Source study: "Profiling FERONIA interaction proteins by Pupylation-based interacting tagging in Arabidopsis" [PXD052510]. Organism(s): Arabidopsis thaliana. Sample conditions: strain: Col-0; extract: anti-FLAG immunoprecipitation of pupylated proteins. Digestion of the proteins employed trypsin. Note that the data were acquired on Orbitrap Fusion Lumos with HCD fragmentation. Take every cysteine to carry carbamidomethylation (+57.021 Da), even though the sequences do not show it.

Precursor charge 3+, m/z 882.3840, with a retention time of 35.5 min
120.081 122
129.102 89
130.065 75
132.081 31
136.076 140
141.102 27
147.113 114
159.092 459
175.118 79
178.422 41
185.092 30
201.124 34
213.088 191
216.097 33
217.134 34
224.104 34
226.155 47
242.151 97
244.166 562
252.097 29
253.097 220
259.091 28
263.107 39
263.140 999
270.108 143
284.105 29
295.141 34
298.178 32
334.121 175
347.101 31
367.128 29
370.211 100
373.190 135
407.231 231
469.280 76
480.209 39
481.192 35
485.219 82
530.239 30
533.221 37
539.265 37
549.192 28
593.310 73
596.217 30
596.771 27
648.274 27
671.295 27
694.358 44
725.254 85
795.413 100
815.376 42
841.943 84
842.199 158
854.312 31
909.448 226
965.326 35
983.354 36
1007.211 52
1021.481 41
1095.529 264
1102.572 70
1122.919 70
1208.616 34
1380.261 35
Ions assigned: 147.11 y(1), 244.17 y(2), 407.23 y(3), 593.31 y(4), 694.36 y(5), 795.41 y(6), 909.45 y(7), 1095.53 y(8), 1208.62 y(9), 334.12 b(2), 481.19 b(3), 596.22 b(4), 725.25 b(5), 854.31 b(6), 983.35 b(7), 129.10 y(1)-H2O, 226.16 y(2)-H2O, 539.27 y(8)-H2O++, 965.33 b(7)-H2O, 185.09 internal-PD-CO, 213.09 internal-PD, 216.10 internal-NT, 259.09 internal-EE, 270.11 internal-GPD, 120.08 imm F, 136.08 imm Y, 159.09 imm W
Sequence: WM[+15.9949]FDEEEANGPDIWNTTWYPK [almost certain, 98%]
Matched intensity: 53%; Bonds covered: 15 of 20; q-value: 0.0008; From protein: Large ribosomal subunit protein uL13c (RPL13, Q9SYL9); Location: 74-94; Order not fixed by the main ion series: W1-M2, A8-D12